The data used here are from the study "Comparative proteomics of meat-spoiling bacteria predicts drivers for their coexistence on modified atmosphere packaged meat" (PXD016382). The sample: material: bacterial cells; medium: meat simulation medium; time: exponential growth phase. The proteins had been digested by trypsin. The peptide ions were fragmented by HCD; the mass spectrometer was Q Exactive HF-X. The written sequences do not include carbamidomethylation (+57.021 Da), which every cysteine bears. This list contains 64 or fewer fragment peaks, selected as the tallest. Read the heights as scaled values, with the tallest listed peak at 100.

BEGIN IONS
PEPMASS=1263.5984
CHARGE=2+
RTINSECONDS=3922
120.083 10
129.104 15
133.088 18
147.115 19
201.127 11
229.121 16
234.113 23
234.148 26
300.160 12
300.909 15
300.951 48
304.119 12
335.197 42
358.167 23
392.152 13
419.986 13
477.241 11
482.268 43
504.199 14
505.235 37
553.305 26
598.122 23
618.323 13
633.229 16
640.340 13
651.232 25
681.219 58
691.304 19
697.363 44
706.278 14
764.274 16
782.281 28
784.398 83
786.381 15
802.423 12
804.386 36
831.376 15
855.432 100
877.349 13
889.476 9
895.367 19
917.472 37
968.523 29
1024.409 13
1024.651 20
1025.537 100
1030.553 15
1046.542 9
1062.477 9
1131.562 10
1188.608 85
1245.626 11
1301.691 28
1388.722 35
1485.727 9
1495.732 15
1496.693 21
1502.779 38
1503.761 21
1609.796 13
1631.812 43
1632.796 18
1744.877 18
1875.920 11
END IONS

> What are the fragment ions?
147.12 y1, 234.15 y2, 335.20 y3, 482.27 y4, 553.31 y5, 640.34 y6, 697.36 y7, 784.40 y8, 855.43 y9, 968.52 y10, 1025.54 y11, 1188.61 y12, 1301.69 y13, 1388.72 y14, 1502.78 y15, 1631.81 y16, 304.12 b3, 504.20 b5, 651.23 b6, 782.28 b7, 895.37 b8, 1024.41 b9, 129.10 y1-H2O, 1485.73 y15-NH3, 633.23 b6-H2O, 764.27 b7-H2O, 877.35 b8-H2O, 201.13 internal SL, 120.08 Imm-F

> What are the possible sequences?
TSDAEM(ox)MLENSLYGLASGSAFTSK
Match confidence: 0.90
Close rivals: -